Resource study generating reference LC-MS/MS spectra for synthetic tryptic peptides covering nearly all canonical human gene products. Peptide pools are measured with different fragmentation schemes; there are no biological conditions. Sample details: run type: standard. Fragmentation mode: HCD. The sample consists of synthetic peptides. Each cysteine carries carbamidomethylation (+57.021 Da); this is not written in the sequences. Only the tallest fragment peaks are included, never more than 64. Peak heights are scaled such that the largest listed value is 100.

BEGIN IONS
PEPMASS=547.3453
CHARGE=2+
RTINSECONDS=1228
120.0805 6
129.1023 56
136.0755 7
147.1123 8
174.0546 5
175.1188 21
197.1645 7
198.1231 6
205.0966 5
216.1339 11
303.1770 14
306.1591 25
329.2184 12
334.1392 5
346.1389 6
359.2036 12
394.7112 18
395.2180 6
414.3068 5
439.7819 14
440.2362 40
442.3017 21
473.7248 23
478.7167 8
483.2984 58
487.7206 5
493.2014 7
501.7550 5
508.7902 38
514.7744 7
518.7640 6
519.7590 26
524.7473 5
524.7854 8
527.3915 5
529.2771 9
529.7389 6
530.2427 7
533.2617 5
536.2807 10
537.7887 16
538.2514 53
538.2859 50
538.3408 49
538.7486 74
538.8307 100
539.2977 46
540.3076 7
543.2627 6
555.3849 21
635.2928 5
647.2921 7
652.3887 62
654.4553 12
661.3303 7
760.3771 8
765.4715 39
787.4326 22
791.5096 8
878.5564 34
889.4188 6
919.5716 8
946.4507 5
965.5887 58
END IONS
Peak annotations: 175.1188: y1 +R; 303.1770: y2 +Q; 440.2362: y3 +H; 652.3887: y5 +LV; 765.4715: y6 +L; 878.5564: y7 +L; 439.7819: y7(2+); 965.5887: y8 +S; 483.2984: y8(2+); 216.1339: b2 +KS; 329.2184: b3 +L; 442.3017: b4 +L; 555.3849: b5 +L; 654.4553: b6 +V; 791.5096: b7 +H; 919.5716: b8 +Q; 198.1231: b2-H2O; 414.3068: a4; 527.3915: a5; 538.3408: prec-H2O(2+); 538.8307: prec-NH3(2+)
First choice: KSLLLVHQR
ID confidence: firm
Chemical formula: C49H88N16O12; Calculated mass: 1092.6768 Da; Precursor mass error: -0.7 ppm; Share of listed intensity explained: 48%; Bonds covered: 8 of 8; Measured neutral mass: 1092.676 Da; Order taken from the database: none